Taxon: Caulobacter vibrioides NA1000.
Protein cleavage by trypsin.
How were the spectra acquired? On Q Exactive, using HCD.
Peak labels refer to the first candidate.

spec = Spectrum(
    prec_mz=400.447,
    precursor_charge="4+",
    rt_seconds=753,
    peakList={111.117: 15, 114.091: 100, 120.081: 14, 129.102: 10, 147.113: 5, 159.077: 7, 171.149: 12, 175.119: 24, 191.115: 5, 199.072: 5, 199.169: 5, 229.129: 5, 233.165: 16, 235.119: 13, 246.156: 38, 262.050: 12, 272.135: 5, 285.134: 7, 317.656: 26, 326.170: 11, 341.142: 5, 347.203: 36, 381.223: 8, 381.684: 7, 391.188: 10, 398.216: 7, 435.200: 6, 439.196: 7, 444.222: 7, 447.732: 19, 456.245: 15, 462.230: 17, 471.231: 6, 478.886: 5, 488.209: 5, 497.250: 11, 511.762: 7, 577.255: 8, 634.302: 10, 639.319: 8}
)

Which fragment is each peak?
175.119: y1, 246.156: y2, 347.203: y3, 462.230: y4, 577.255: y5, 398.216: b3, 447.732: b8²⁺, 511.762: b9²⁺, 229.129: y2-NH3, 444.222: y4-H2O, 233.165: a2, 341.142: int. PDQ, 120.081: F immonium

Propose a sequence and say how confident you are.
LFHGRAPDQDDTAR (0.99)

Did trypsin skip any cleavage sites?
1, C-terminal to R5.

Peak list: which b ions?
b3, b8 and b9.

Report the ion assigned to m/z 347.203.
m/z 347.203 is due to y3, that is, the last 3 residues (TAR), charge 1+.

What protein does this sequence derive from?
MA superfamily peptidase (CCNA_01121, A0A0H3C5N3), residues 69 to 82.